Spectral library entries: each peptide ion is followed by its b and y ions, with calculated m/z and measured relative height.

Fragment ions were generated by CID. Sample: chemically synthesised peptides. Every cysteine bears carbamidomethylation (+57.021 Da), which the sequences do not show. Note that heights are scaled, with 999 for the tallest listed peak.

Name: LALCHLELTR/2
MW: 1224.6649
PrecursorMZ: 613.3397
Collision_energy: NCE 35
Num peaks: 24
175.119 10 y1
185.128 40 b2
276.167 70 y2
298.213 60 b3
384.722 170 y6++
389.251 190 y3
419.218 20 b7++
458.243 30 b4
464.737 280 y7++
475.760 20 b8++
518.293 310 y4
521.279 999 y8++
526.284 20 b9++
556.798 410 y9++
595.302 290 b5
631.377 330 y5
708.386 180 b6
768.436 649 y6
837.429 170 b7
928.467 410 y7
950.513 80 b8
1041.551 220 y8
1051.560 40 b9
1112.588 10 y9

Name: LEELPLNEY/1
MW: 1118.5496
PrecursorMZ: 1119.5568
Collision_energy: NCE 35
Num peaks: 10
372.177 20 b3
425.167 30 y3
485.261 20 b4
582.313 30 b5
635.304 999 y5
695.397 80 b6
748.388 160 y6
809.440 120 b7
877.430 40 y7
938.483 430 b8

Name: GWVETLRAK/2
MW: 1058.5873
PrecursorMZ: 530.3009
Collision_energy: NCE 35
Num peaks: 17
218.150 30 y2
244.108 679 b2
343.176 170 b3
359.216 30 y6++
374.251 140 y3
408.751 569 y7++
457.248 10 b8++
472.219 50 b4
487.335 180 y4
501.790 80 y8++
573.267 40 b5
588.383 460 y5
686.351 10 b6
717.425 999 y6
816.494 599 y7
842.452 120 b7
913.489 150 b8

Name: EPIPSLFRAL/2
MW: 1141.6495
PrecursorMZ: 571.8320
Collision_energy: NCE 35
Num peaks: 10
203.139 20 y2
340.187 20 b3
359.240 130 y3
402.242 999 y7++
458.784 150 y8++
506.309 380 y4
507.311 60 y9++
619.393 130 y5
706.425 50 y6
803.477 430 y7

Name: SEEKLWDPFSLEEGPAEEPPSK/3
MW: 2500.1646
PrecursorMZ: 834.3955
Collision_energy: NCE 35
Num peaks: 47
331.198 30 y3
427.716 100 y8++
428.250 579 y4
456.227 60 y9++
474.219 20 b4
520.748 50 y10++
557.293 150 y5
585.270 30 y11++
587.304 30 b5
610.285 40 b10++
641.812 20 y12++
666.827 60 b11++
685.328 40 y13++
686.336 130 y6
731.348 210 b12++
757.373 40 y7
758.862 30 y14++
773.383 210 b6
795.870 440 b13++
807.388 170 y15++
824.380 410 b14++
854.425 490 y8
864.902 130 y16++
872.907 20 b15++
888.410 200 b7
908.425 90 b16++
911.447 460 y9
957.941 60 y17++
972.947 230 b17++
985.463 10 b8
1014.483 20 y18++
1037.468 999 b18++
1040.490 210 y10
1078.531 20 y19++
1085.994 40 b19++
1132.531 70 b9
1134.521 30 b20++
1143.052 10 y20++
1169.532 120 y11
1178.037 40 b21++
1219.563 40 b10
1282.616 20 y12
1332.647 60 b11
1369.648 10 y13
1461.690 50 b12
1590.732 30 b13
1647.754 70 b14

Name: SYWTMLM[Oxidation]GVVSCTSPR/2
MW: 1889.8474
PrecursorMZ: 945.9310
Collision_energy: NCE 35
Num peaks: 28
272.172 18 y2
359.204 125 y3
460.251 71 y4
538.230 54 b4
620.282 375 y5
669.270 54 b5
677.320 36 y12++
707.314 999 y6
727.844 36 y13++
782.354 143 b6
806.383 713 y7
820.883 232 y14++
902.415 107 y15++
905.451 303 y8
929.390 250 b7
962.472 482 y9
986.411 89 b8
1085.479 500 b9
1109.508 339 y10
1184.548 624 b10
1222.592 303 y11
1271.580 214 b11
1353.632 89 y12
1431.611 71 b12
1454.680 107 y13
1532.658 143 b13
1619.690 143 b14
1716.743 18 b15

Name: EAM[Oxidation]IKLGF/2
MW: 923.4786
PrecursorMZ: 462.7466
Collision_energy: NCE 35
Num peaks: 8
166.086 322 y1
223.108 129 y2
336.192 97 y3
348.122 644 b3
362.707 129 y6++
380.207 419 b7++
577.371 999 y5
759.407 612 b7

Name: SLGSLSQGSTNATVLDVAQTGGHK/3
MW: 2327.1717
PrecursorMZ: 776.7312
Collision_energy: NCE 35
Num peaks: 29
258.145 10 b3
345.177 20 b4
456.730 10 y9++
458.261 30 b5
499.262 40 y5
545.293 30 b6
562.807 20 y11++
613.330 30 y12++
627.321 30 y6
648.849 40 y13++
673.352 50 b7
698.358 120 y7
705.870 50 y14++
730.373 30 b8
756.394 120 y15++
797.426 40 y8
799.910 130 y16++
817.405 20 b9
828.421 629 y17++
892.450 280 y18++
912.453 40 y9
918.453 50 b10
935.966 999 y19++
992.508 250 y20++
1025.537 60 y10
1036.024 50 y21++
1064.535 290 y22++
1091.540 20 b23++
1225.654 10 y12

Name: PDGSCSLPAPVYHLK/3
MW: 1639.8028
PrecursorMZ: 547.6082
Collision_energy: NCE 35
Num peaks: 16
378.724 340 y6++
462.769 999 y8++
517.171 20 b5
519.311 30 y9++
560.319 40 y4
604.203 190 b6
659.388 30 y5
691.314 20 b13++
714.869 20 y13++
717.287 300 b7
747.856 30 b14++
756.440 440 y6
772.382 30 y14++
827.477 50 y7
885.377 90 b9
924.530 400 y8

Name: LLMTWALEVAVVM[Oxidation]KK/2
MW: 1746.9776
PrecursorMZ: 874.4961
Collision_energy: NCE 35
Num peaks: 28
275.208 38 y2
358.216 115 b3
422.243 230 y3
459.264 154 b4
460.268 77 y8++
521.312 346 y4
552.328 115 y10++
620.380 461 y5
645.343 230 b5
691.417 692 y6
695.892 500 y12++
716.380 384 b6
761.412 807 y13++
790.486 615 y7
801.443 154 b14++
817.954 230 y14++
829.464 384 b7
919.528 730 y8
958.507 115 b8
1032.612 922 y9
1057.575 230 b9
1103.649 999 y10
1128.612 154 b10
1227.681 154 b11
1289.729 384 y11
1326.749 154 b12
1390.776 230 y12
1521.817 77 y13

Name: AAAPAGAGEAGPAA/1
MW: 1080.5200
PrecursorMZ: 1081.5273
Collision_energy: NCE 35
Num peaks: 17
382.208 10 b5
386.203 20 y5
439.230 20 b6
510.267 50 b7
567.289 30 b8
572.267 50 y7
643.305 30 y8
696.331 250 b9
700.326 140 y9
767.368 509 b10
771.363 10 y10
824.390 470 b11
868.416 999 y11
921.442 50 b12
939.453 430 y12
992.480 440 b13
1010.490 10 y13